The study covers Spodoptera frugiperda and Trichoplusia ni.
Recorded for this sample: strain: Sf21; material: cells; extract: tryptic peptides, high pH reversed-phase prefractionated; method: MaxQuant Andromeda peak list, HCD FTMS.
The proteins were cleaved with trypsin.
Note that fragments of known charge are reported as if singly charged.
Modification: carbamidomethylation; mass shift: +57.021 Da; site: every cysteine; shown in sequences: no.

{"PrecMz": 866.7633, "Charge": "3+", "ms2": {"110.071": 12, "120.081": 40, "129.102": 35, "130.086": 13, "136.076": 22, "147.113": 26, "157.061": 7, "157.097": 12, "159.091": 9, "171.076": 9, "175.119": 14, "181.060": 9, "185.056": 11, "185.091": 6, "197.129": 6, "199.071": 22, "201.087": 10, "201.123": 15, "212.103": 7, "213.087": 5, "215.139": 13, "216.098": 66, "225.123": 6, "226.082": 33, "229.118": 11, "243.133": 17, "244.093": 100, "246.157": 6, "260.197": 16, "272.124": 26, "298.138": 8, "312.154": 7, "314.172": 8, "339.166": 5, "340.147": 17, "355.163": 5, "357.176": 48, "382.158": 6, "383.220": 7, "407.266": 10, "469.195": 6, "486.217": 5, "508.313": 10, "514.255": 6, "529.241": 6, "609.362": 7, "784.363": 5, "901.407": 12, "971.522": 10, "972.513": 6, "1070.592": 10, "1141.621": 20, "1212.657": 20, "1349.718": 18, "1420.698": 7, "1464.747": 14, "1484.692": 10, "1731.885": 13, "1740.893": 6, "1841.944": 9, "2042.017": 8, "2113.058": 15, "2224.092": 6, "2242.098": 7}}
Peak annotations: 147.113 -> y1; 260.197 -> y2; 407.266 -> y3; 508.313 -> y4; 609.362 -> y5; 971.522 -> y8; 1070.592 -> y9; 1141.621 -> y10; 1212.657 -> y11; 1349.718 -> y12; 1464.747 -> y13; 1740.893 -> y15; 1841.944 -> y16; 2042.017 -> y18; 2113.058 -> y19; 2242.098 -> y20; 244.093 -> b2; 357.176 -> b3; 486.217 -> b4; 129.102 -> y1-H2O; 130.086 -> y1-NH3; 2224.092 -> y20-H2O; 226.082 -> b2-H2O; 339.166 -> b3-H2O; 340.147 -> b3-NH3; 469.195 -> b4-NH3; 216.098 -> a2; 201.087 -> internal EA; 201.123 -> internal VT; 215.139 -> internal EL-CO; 225.123 -> internal EL-H2O; 229.118 -> internal LD; 243.133 -> internal EL; 272.124 -> internal EAA; 314.172 -> internal LEA; 529.241 -> internal YLDH; 110.071 -> immonium H; 120.081 -> immonium F; 136.076 -> immonium Y
ID: NELEAAETYLDHAAVTNFTTFIK (confidence 99%)
Monoisotopic mass: 2597.2649 Da
Precursor mass error: +1.2 ppm
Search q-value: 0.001